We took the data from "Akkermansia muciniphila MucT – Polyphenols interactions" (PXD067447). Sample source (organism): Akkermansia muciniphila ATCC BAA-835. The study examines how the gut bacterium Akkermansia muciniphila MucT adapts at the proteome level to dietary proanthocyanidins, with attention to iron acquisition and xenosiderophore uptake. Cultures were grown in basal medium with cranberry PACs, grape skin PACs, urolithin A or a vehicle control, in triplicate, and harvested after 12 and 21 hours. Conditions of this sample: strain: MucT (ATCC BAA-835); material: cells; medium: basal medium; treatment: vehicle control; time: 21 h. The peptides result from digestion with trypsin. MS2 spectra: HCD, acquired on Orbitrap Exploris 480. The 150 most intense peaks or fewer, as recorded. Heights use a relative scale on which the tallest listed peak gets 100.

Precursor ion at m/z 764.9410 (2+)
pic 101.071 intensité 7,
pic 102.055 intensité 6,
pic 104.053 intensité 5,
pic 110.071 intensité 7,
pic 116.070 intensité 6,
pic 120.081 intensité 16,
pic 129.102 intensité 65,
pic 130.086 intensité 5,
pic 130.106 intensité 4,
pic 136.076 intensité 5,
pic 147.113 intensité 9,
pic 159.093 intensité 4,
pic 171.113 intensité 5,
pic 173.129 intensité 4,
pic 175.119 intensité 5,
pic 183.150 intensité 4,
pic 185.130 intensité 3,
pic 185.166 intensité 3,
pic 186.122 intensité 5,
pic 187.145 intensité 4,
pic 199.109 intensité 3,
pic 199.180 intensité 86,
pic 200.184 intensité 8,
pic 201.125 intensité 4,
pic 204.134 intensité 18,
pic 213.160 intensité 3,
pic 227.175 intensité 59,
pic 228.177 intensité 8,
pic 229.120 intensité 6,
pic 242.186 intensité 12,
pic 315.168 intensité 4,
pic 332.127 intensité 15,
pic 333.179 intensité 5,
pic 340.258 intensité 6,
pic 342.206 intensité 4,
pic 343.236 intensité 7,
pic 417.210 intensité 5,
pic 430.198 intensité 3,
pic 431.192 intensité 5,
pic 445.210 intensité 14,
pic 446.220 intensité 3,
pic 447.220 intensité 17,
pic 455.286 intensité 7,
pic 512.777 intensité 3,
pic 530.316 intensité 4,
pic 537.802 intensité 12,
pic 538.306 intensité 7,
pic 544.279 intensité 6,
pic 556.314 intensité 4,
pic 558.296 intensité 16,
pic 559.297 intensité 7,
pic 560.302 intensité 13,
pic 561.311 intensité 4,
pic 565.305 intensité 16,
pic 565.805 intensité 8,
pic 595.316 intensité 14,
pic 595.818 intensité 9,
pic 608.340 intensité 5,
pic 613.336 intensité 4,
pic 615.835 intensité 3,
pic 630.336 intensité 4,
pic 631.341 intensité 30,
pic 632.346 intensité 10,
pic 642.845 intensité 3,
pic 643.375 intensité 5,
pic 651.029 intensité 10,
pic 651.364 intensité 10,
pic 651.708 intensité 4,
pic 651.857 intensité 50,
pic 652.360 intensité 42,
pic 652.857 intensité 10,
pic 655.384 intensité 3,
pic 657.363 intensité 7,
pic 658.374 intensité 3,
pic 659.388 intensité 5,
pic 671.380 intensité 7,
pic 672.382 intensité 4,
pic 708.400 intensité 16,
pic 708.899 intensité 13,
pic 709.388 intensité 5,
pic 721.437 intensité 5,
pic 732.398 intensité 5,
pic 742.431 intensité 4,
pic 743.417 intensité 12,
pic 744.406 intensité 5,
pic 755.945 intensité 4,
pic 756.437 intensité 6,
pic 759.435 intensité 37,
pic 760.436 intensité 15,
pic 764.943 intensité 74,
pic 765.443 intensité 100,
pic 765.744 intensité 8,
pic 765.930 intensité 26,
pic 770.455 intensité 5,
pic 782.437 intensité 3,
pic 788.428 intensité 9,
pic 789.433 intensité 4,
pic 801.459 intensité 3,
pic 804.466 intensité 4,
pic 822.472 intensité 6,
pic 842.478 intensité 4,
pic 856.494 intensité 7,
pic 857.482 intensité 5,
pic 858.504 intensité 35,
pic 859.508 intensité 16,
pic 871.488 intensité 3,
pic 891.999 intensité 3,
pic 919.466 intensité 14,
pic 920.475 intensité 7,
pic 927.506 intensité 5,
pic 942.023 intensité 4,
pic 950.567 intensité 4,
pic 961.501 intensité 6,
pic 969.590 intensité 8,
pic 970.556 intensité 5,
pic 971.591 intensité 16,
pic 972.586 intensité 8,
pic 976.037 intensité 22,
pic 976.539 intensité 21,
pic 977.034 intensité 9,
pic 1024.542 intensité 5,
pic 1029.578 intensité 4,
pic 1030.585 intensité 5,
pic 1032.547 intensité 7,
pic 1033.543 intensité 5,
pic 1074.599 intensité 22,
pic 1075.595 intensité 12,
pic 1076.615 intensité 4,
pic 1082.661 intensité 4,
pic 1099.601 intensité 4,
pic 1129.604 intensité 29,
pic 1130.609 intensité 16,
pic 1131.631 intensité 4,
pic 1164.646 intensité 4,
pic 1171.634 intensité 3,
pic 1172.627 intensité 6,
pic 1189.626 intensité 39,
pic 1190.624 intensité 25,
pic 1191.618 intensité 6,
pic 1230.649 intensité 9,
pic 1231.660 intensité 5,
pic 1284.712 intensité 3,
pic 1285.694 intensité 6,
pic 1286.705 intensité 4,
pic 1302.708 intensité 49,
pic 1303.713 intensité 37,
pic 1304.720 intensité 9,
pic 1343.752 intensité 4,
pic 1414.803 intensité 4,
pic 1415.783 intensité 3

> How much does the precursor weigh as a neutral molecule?
1527.867 Da, the result of (m/z minus 1.00728) times 2.

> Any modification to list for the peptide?
Negative.

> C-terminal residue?
That is lysine (K).

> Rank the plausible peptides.
LILDCIVKAINEGK (99%)

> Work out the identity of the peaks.
p(2+) iso1 (765.443), a2 (199.180), p(2+) (764.943), y1-18 (129.102), b2 (227.175), y12(2+) (651.857), y12 (1302.708), y12(2+) iso1 (652.360), y11 (1189.626), y12 iso1 (1303.713), y7 (759.435), y8 (858.504), y6 (631.341), y11 iso1 (1190.624), y10 (1074.599), y2 (204.134), y4 (447.220), y13(2+) (708.400), y9 (971.591), y8 iso1 (859.508), b5 (558.296), int. LDC (332.127), y7 iso1 (760.436), y11(2+) (595.316), int. ILDC (445.210), y5 (560.302), y13(2+) iso1 (708.899), y10(2+) (537.802), y10 iso1 (1075.595), y6 iso1 (632.346), y12(2+) iso2 (652.857), y1 (147.113), y11(2+) iso1 (595.818), y12 iso2 (1304.720), y9 iso1 (972.586), a2 iso1 (200.184), b2 iso1 (228.177), y10(2+) iso1 (538.306), b6 (671.380), b4 (455.286), b5 iso1 (559.297), b3 (340.258), immonium E (102.055), y11 iso2 (1191.618), int. LD (229.120), y3 (333.179), y2-18 (186.122), y1-17 (130.086), b7 (770.455), y3-18 (315.168), y1-18 iso1 (130.106), int. LD-28 (201.125), b10 (1082.661), b6 iso1 (672.382), y6-18 (613.336), int. IV (213.160), int. IV-28 (185.166), y13 (1415.783), y4-17 (430.198), int. AI (185.130)

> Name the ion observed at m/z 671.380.
Ion b6 is the peak at m/z 671.380: the first 6 residues (LILDCI), charge 1+.

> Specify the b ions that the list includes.
b2, b3, b4, b5, b6, b7 and b10.